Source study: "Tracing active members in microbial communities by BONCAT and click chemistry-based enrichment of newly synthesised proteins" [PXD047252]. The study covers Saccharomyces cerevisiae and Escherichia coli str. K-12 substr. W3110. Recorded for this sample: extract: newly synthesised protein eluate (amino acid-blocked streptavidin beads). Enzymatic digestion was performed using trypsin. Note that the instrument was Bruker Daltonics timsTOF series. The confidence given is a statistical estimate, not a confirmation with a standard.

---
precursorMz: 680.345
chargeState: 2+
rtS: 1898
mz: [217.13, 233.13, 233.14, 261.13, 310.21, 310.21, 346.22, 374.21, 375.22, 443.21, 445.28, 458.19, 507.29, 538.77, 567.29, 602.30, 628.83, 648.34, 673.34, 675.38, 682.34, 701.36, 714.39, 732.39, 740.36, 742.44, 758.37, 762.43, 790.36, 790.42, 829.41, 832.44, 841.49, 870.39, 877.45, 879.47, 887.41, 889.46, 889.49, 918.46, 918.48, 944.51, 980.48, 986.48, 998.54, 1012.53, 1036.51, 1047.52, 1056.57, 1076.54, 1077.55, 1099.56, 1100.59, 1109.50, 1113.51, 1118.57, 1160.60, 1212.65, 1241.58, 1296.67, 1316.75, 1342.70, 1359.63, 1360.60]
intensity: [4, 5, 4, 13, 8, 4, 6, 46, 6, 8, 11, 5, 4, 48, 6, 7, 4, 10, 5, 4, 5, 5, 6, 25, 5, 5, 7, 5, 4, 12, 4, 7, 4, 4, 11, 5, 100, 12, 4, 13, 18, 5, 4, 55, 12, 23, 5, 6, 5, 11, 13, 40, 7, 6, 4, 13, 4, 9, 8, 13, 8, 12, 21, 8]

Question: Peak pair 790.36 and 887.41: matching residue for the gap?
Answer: The observed gap, 97.05, agrees with the residue mass of proline (P), 97.05.

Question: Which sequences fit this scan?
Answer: M[Oxidation]LIVPLRDEEE (confidence 0.99)

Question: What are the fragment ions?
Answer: y7 (887.41), y8 (986.48), b3 (374.21), y9 (1099.56), b2 (261.13), a3 (346.22), int PLRDEE (740.36), a2 (233.13), y7-NH3 (870.39), b3-CH4SO (310.21), y6 (790.36)

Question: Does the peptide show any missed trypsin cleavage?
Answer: Yes; the enzyme missed 1, after R7.

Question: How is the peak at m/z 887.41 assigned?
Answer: At m/z 887.41 the ion is y7, which denotes the last 7 residues (PLRDEEE), charge 1+.